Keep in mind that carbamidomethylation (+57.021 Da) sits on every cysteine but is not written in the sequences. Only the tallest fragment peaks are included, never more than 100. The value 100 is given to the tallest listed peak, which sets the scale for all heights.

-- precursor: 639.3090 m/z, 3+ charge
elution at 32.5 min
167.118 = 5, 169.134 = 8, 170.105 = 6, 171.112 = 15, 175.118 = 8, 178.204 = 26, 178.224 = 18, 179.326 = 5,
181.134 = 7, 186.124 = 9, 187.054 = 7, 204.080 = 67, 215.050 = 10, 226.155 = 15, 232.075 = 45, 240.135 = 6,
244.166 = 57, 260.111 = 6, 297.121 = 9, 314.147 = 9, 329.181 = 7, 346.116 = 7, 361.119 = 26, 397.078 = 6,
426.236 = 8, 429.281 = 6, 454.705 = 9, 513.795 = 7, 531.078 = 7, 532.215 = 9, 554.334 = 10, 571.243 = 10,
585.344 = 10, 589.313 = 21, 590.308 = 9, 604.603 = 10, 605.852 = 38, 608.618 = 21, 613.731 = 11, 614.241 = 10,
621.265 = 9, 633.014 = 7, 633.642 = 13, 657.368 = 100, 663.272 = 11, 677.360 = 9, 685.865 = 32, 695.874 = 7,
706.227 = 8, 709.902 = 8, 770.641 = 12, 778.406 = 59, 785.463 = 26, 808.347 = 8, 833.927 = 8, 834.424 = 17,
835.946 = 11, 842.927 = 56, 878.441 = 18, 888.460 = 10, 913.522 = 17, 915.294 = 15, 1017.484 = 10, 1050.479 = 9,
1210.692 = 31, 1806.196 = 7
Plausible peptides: {"CAEGQCPSLQKPSGQLR": "99%"}
Molecular formula: C77H130N26O27S2
Monoisotopic mass: 1914.9040 Da
Precursor error: +0.6 ppm
Matched intensity: 53%
Cleavages seen: 9 of 16
From protein: Complement C3 (LOC714514, A0A5F7ZKP5)
Residues: 1597-1613
Protein's organism: Macaca mulatta
Precursor neutral mass: 1914.905 Da
Assigned peaks:
y1	175.118
y6	657.368
y7	785.463
y8	913.522
y11	1210.692
y11²⁺	605.852
y12²⁺	685.865
y14²⁺	778.406
y15²⁺	842.927
y16²⁺	878.441
b2	232.075
b3	361.119
b6	706.227
y15-H2O²⁺	833.927
a2	204.080
int. KP	226.155
int. SLQ	329.181
int. GQC	346.116
int. PSLQ	426.236
int. PSLQK	554.334

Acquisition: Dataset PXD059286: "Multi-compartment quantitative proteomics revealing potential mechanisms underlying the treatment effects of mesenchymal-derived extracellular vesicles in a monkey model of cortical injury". Organism: Macaca mulatta. Conditions of this sample: material: depleted plasma; health: cortical injury of primary motor cortex; time: 14 days after injury (before second infusion). Enzyme: trypsin. The peptide ions were fragmented by HCD; the mass spectrometer was Orbitrap Fusion Lumos.